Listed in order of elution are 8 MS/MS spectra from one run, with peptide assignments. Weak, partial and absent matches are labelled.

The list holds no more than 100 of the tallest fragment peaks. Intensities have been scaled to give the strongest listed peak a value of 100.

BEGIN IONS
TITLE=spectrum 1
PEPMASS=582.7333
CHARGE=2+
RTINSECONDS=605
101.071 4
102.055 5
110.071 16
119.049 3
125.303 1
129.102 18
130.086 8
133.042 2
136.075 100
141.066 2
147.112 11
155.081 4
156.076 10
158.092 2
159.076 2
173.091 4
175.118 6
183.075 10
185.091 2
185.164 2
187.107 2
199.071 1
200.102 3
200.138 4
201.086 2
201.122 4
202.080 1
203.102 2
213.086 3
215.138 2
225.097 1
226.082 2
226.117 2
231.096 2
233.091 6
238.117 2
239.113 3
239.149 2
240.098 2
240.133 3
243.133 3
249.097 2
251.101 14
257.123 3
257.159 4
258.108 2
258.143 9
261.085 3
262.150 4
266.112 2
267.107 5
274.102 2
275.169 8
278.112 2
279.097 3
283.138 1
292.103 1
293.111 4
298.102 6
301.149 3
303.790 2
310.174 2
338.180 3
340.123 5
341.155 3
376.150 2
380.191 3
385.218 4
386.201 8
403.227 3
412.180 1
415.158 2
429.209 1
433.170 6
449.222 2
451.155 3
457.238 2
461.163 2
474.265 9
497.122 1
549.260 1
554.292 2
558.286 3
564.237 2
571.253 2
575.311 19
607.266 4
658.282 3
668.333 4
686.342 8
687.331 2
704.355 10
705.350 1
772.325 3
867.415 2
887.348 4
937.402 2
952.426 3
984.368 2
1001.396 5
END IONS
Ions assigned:
m/z 147.112: y1 +K
m/z 310.174: y2 +Y
m/z 571.253: y4 +C(cam)T
m/z 658.282: y5 +S
m/z 772.325: y6 +N
m/z 887.348: y7 +D
m/z 1001.396: y8 +N
m/z 278.112: b2 +YN
m/z 129.102: y1-H2O
m/z 130.086: y1-NH3
m/z 984.368: y8-NH3
m/z 261.085: b2-NH3
m/z 133.042: imm C(cam)
m/z 136.075: imm Y
Rank 1: YNDNSC(cam)TYK
ID confidence: 0.95
Elemental formula: C48H69N13O19S; Explained intensity: 34%; Bonds covered: 7 of 8; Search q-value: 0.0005

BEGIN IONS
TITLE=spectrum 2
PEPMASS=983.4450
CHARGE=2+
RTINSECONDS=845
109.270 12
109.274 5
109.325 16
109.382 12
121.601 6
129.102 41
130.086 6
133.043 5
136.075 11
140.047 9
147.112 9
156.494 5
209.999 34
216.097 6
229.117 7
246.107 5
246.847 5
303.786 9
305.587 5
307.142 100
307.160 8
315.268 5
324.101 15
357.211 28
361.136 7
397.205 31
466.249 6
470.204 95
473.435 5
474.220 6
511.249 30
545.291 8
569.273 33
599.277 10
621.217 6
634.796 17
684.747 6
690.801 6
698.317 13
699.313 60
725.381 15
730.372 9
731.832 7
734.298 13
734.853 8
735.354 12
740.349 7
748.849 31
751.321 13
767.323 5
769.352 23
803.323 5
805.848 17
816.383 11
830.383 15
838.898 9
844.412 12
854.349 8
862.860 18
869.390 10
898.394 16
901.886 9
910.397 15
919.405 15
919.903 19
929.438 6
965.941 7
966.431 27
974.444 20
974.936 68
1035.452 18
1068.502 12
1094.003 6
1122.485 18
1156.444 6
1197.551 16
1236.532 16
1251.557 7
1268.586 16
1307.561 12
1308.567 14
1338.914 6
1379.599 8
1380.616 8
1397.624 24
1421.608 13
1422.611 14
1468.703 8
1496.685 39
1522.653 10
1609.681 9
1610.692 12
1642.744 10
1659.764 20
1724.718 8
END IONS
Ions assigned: nothing assigned
Rank 1: no confident match

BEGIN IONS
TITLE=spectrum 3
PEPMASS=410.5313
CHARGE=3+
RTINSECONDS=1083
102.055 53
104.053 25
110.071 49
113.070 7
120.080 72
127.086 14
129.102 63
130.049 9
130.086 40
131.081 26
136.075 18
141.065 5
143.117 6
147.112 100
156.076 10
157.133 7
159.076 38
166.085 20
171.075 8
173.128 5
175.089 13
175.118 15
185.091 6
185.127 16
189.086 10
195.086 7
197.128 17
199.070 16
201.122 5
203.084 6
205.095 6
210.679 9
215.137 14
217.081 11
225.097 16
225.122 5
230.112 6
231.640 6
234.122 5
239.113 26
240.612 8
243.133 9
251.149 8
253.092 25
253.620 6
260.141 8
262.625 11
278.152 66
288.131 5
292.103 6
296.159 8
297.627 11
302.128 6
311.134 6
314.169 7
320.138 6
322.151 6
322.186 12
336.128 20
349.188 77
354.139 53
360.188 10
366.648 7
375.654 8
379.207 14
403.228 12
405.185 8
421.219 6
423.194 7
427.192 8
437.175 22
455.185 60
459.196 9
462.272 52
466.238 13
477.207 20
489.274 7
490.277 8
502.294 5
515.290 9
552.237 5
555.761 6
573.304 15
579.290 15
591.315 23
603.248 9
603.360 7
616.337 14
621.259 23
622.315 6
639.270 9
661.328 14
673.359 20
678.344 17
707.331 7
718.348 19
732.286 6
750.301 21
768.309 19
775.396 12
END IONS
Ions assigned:
m/z 147.112: y1 +K
m/z 278.152: y2 +M
m/z 349.188: y3 +A
m/z 462.272: y4 +L
m/z 231.640: y4(2+)
m/z 591.315: y5 +E
m/z 296.159: y5(2+)
m/z 678.344: y6 +S
m/z 775.396: y7 +P
m/z 217.081: b2 +TD
m/z 354.139: b3 +H
m/z 455.185: b4 +T
m/z 552.237: b5 +P
m/z 639.270: b6 +S
m/z 320.138: b6(2+)
m/z 768.309: b7 +E
m/z 129.102: y1-H2O
m/z 130.086: y1-NH3
m/z 260.141: y2-H2O
m/z 573.304: y5-H2O
m/z 555.761: y10-H2O(2+)
m/z 199.070: b2-H2O
m/z 336.128: b3-H2O
m/z 437.175: b4-H2O
m/z 621.259: b6-H2O
m/z 311.134: b6-H2O(2+)
m/z 750.301: b7-H2O
m/z 375.654: b7-H2O(2+)
m/z 189.086: a2
m/z 427.192: a4
m/z 157.133: internal-LA-CO
m/z 175.089: internal-AM-CO
m/z 185.091: internal-PS
m/z 185.127: internal-LA
m/z 203.084: internal-AM
m/z 215.137: internal-EL-CO
m/z 225.097: internal-DH-CO
m/z 225.122: internal-EL-H2O
m/z 239.113: internal-HT
m/z 243.133: internal-EL
m/z 253.092: internal-DH
m/z 314.169: internal-ELA
m/z 423.194: internal-HTPS
m/z 102.055: imm E
m/z 104.053: imm M
m/z 110.071: imm H
Rank 1: TDHTPSELAMK
ID confidence: 0.99
Elemental formula: C51H84N14O19S; Explained intensity: 63%; Bonds covered: 9 of 10; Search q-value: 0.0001

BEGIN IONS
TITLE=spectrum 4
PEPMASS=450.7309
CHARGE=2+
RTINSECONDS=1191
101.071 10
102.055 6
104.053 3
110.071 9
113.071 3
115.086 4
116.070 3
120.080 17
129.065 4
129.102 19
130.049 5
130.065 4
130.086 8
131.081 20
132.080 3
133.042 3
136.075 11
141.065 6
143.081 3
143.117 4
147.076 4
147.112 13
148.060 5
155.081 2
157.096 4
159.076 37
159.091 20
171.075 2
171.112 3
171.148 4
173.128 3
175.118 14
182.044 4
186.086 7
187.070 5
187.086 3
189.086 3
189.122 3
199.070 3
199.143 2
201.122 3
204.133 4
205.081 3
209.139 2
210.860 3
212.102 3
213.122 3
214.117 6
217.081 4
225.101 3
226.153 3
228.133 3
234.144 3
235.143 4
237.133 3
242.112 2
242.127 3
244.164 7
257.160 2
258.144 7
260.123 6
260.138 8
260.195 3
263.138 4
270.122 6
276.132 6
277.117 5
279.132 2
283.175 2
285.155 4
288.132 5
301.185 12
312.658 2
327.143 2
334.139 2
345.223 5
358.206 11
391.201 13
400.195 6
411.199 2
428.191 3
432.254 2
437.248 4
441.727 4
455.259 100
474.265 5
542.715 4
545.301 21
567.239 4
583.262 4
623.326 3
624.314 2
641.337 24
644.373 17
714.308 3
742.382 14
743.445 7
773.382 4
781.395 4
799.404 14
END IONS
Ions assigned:
m/z 147.112: y1 +K
m/z 244.164: y2 +P
m/z 301.185: y3 +G
m/z 358.206: y4 +G
m/z 455.259: y5 +P
m/z 228.133: y5(2+)
m/z 641.337: y6 +W
m/z 742.382: y7 +T
m/z 799.404: y8 +G
m/z 159.076: b2 +TG
m/z 260.123: b3 +T
m/z 129.102: y1-H2O
m/z 130.086: y1-NH3
m/z 226.153: y2-H2O
m/z 283.175: y3-H2O
m/z 624.314: y6-NH3
m/z 312.658: y6-NH3(2+)
m/z 781.395: y8-H2O
m/z 391.201: y8-H2O(2+)
m/z 141.065: b2-H2O
m/z 242.112: b3-H2O
m/z 428.191: b4-H2O
m/z 131.081: a2
m/z 441.727: prec-H2O(2+)
m/z 155.081: internal-PG
m/z 212.102: internal-PGG
m/z 260.138: internal-TW-CO
m/z 270.122: internal-TW-H2O
m/z 288.132: internal-TW
m/z 159.091: imm W
Rank 1: TGTWPGGPK
ID confidence: 0.99
Elemental formula: C41H61N11O12; Explained intensity: 53%; Bonds covered: 8 of 8; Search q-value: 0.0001

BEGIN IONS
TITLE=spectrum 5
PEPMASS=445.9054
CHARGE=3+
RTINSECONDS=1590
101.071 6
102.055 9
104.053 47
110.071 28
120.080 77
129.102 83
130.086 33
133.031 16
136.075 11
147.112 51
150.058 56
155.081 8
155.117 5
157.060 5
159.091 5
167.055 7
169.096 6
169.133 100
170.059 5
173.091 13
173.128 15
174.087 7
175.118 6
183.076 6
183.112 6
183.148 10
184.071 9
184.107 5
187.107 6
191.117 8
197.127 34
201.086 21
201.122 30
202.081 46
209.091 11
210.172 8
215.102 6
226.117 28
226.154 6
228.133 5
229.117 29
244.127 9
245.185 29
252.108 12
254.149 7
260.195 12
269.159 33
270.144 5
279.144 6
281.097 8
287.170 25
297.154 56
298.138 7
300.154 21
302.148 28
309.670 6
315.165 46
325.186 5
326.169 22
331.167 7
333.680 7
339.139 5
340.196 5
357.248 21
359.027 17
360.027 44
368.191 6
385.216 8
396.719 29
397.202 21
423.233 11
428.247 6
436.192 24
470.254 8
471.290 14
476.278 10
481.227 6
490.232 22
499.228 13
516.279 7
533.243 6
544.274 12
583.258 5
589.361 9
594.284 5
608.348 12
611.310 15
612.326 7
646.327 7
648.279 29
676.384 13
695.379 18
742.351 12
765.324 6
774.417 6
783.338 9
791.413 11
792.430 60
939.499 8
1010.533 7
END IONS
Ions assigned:
m/z 147.112: y1 +K
m/z 260.195: y2 +I
m/z 357.248: y3 +P
m/z 471.290: y4 +N
m/z 608.348: y5 +H
m/z 695.379: y6 +S
m/z 792.430: y7 +P
m/z 396.719: y7(2+)
m/z 939.499: y8 +F
m/z 470.254: y8(2+)
m/z 1010.533: y9 +A
m/z 197.127: b2 +PV
m/z 326.169: b3 +E
m/z 397.202: b4 +A
m/z 544.274: b5 +F
m/z 490.232: b9(2+)
m/z 129.102: y1-H2O
m/z 130.086: y1-NH3
m/z 774.417: y7-H2O
m/z 611.310: y11-NH3(2+)
m/z 481.227: b9-H2O(2+)
m/z 169.133: a2
m/z 516.279: a5
m/z 300.154: internal-VEA
m/z 325.186: internal-NPI
m/z 339.139: internal-SHN
m/z 436.192: internal-PSHN
m/z 533.243: internal-PSHNP
m/z 646.327: internal-PSHNPI
m/z 102.055: imm E
m/z 110.071: imm H
m/z 120.080: imm F
Rank 1: PVEAFPSHNPIK
ID confidence: 0.99
Elemental formula: C62H94N16O17; Explained intensity: 45%; Bonds covered: 10 of 11; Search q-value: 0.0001

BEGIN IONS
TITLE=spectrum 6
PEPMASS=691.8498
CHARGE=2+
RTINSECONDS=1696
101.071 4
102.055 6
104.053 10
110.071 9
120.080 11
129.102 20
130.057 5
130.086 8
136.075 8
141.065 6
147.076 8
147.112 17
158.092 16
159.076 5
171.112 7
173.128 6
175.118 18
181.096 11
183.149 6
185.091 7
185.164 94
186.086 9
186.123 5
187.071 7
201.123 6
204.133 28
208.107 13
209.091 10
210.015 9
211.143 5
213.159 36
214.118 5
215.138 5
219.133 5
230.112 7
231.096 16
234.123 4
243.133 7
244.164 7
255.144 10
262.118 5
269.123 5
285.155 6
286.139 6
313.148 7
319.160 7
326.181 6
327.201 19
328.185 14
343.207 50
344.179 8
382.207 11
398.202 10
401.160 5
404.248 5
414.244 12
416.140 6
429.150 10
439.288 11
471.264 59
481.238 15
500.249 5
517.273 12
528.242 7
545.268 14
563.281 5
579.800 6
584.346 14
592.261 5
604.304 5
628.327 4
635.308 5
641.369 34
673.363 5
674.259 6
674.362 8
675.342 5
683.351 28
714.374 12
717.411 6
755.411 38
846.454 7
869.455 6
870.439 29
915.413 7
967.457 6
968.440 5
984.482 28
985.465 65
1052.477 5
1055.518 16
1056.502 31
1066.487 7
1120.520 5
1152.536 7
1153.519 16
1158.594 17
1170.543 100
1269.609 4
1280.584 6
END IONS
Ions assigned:
m/z 175.118: y1 +R
m/z 343.207: y3 +PA
m/z 414.244: y4 +A
m/z 471.264: y5 +G
m/z 584.346: y6 +L
m/z 641.369: y7 +G
m/z 755.411: y8 +N
m/z 870.439: y9 +D
m/z 985.465: y10 +N(deam)
m/z 1056.502: y11 +A
m/z 1170.543: y12 +N
m/z 1269.609: y13 +V
m/z 635.308: y13(2+)
m/z 213.159: b2 +LV
m/z 327.201: b3 +N
m/z 158.092: y1-NH3
m/z 326.181: y3-NH3
m/z 967.457: y10-H2O
m/z 968.440: y10-NH3
m/z 1152.536: y12-H2O
m/z 1153.519: y12-NH3
m/z 1120.520: b12-NH3
m/z 185.164: a2
m/z 159.076: internal-AN(deam)-CO
m/z 171.112: internal-GL
m/z 186.086: internal-NA
m/z 186.123: internal-VN-CO
m/z 187.071: internal-AN(deam)
m/z 214.118: internal-VN
m/z 285.155: internal-VNA
m/z 416.140: internal-NAN(deam)D
Rank 1: LVNAN(deam)DNGLGAPAR
ID confidence: 0.80
Next best: LVN(deam)ANDNGLGAPAR [0.20]
These differ only in where the modification sits.

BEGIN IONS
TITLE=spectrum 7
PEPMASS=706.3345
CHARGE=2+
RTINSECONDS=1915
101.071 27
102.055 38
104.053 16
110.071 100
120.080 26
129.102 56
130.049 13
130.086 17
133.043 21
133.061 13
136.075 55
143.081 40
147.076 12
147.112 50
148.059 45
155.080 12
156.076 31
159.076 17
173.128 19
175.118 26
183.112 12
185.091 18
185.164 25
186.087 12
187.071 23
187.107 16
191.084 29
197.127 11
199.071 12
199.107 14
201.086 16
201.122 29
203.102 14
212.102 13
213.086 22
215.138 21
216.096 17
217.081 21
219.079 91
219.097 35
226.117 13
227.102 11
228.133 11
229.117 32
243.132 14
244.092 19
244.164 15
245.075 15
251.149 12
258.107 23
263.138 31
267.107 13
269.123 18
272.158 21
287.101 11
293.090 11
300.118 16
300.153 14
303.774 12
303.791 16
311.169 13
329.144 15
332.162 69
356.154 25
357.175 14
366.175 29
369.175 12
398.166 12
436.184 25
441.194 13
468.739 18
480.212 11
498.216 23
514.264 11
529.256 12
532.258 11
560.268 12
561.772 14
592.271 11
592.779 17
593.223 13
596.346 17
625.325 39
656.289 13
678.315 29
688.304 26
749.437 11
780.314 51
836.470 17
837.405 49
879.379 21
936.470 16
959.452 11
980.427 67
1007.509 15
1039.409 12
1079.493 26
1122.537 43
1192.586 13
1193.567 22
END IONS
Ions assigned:
m/z 147.112: y1 +K
m/z 436.184: y3 +C(cam)E
m/z 780.314: y6 +SEQ
m/z 879.379: y7 +V
m/z 980.427: y8 +T
m/z 1079.493: y9 +V
m/z 1192.586: y10 +L
m/z 219.079: b2 +SM
m/z 332.162: b3 +L
m/z 129.102: y1-H2O
m/z 130.086: y1-NH3
m/z 514.264: b5-H2O
m/z 191.084: a2
m/z 101.071: imm Q
m/z 102.055: imm E
m/z 104.053: imm M
m/z 133.043: imm C(cam)
Rank 1: SMLVTVSEQC(cam)EK with an M+1 precursor
ID confidence: 0.99
Elemental formula: C57H99N15O22S2; Explained intensity: 27%; Bonds covered: 7 of 11; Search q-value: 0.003

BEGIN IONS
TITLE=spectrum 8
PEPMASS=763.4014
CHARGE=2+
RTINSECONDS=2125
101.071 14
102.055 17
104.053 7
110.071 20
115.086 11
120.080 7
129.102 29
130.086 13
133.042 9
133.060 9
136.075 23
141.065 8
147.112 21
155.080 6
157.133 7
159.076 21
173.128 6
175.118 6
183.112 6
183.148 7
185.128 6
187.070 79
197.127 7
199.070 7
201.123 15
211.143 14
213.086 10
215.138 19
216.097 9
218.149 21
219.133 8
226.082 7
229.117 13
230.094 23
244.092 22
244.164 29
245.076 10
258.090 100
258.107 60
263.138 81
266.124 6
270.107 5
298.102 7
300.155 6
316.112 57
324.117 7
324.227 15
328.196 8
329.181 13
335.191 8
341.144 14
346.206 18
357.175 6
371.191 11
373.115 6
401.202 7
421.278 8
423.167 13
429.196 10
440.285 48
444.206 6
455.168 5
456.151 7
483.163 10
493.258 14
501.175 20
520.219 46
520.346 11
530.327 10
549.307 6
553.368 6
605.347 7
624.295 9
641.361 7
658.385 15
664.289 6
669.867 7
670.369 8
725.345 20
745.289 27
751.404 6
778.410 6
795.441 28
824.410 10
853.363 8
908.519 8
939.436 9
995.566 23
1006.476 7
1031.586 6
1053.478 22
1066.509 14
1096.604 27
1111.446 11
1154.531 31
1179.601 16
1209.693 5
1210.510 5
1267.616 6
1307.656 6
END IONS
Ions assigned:
m/z 147.112: y1 +K
m/z 218.149: y2 +A
m/z 346.206: y3 +Q
m/z 530.327: y5 +AI
m/z 658.385: y6 +Q
m/z 795.441: y7 +H
m/z 908.519: y8 +L
m/z 995.566: y9 +S
m/z 1096.604: y10 +T
m/z 1209.693: y11 +L
m/z 605.347: y11(2+)
m/z 669.867: y12(2+) +E
m/z 187.070: b2 +AD
m/z 316.112: b3 +E
m/z 429.196: b4 +L
m/z 1066.509: b10
m/z 1179.601: b11 +I
m/z 1307.656: b12 +Q
m/z 129.102: y1-H2O
m/z 130.086: y1-NH3
m/z 201.123: y2-NH3
m/z 328.196: y3-H2O
m/z 329.181: y3-NH3
m/z 641.361: y6-NH3
m/z 778.410: y7-NH3
m/z 298.102: b3-H2O
m/z 159.076: a2
m/z 401.202: a4
m/z 101.071: imm Q
m/z 102.055: imm E
m/z 110.071: imm H
m/z 670.369: y12(2+) isotope
Rank 1: ADELTSLHQAIQAK with an M+1 precursor
ID confidence: 0.99
Elemental formula: C65H109N19O23; Explained intensity: 36%; Bonds covered: 12 of 13; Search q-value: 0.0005

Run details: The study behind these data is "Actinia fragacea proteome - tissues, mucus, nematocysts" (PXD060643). Sample: Actinia fragacea. Conditions of this sample: extract: SDT buffer protein extract, trypsin digest. The digest was prepared with trypsin. Mass spectrometer Q Exactive HF, fragmentation HCD.